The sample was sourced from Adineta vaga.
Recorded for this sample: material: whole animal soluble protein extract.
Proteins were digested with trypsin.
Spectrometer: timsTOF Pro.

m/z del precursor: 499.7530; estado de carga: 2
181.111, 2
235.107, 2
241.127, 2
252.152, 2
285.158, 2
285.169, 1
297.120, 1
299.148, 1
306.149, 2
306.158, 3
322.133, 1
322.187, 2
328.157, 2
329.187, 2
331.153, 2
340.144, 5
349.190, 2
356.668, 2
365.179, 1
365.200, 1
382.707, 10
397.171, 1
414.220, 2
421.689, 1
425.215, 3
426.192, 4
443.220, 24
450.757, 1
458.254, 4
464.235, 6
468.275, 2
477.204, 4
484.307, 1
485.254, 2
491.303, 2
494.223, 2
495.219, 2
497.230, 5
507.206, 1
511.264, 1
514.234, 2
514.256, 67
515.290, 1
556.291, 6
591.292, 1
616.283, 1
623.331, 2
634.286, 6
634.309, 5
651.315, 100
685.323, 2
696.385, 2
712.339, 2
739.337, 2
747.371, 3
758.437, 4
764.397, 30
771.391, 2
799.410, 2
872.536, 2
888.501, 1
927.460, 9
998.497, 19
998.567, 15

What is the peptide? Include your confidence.
AYLHAHMR [99%]

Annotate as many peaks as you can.
306.158 → y2
443.220 → y3
514.256 → y4
651.315 → y5
764.397 → y6
382.707 → y6²⁺
927.460 → y7
464.235 → y7²⁺
235.107 → b2
485.254 → b4
556.291 → b5
426.192 → y3-NH3
497.230 → y4-NH3
634.286 → y5-NH3
747.371 → y6-NH3
998.497 → prec
322.187 → internal LHA
340.144 → internal AHM
477.204 → internal HAHM

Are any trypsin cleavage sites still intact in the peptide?
Zero missed sites.